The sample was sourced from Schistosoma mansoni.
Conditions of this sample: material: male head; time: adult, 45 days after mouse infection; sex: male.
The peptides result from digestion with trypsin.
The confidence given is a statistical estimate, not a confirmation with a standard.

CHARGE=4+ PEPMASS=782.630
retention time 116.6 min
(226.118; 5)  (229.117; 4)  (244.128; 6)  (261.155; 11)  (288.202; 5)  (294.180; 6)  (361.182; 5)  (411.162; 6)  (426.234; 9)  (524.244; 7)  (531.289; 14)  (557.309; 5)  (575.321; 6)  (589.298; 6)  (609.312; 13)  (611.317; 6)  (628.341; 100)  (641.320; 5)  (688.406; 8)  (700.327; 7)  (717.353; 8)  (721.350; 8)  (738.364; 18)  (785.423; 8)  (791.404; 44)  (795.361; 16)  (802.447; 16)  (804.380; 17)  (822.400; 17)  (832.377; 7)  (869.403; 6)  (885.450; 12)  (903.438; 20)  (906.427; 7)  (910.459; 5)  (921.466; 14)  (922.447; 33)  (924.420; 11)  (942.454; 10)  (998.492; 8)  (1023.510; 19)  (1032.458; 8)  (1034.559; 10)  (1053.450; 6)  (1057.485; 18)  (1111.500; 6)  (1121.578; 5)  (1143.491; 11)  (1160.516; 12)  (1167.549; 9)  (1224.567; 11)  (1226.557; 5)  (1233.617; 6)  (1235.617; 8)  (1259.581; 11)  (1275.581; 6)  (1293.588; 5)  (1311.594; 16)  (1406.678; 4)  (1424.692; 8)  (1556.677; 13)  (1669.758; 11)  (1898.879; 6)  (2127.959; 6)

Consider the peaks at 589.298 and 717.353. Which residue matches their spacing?
Gap 128.055: glutamine (Q), residue mass 128.059.

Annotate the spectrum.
{"261.16": "y2", "589.30": "y5", "717.35": "y6", "832.38": "y7", "1032.46": "y9", "1160.52": "y10", "1259.58": "y11", "1556.68": "y13", "1669.76": "y14", "2127.96": "y18", "575.32": "b5", "688.41": "b6", "802.45": "b7", "804.38": "b21 3+", "244.13": "y2-NH3", "700.33": "y6-NH3", "1143.49": "y10-NH3", "557.31": "b5-H2O", "785.42": "b7-NH3", "426.23": "int. PTIN"}

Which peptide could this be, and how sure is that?
KTFPTINPTTEEVIC[+57.0215]HVQEADQNDVNK, 99%

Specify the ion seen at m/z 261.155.
m/z 261.155 represents y2, namely the last 2 residues (NK), charge 1+.

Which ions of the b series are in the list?
b5, b6, b7 and b21.

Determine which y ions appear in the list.
y2, y5, y6, y7, y9, y10, y11, y13, y14 and y18.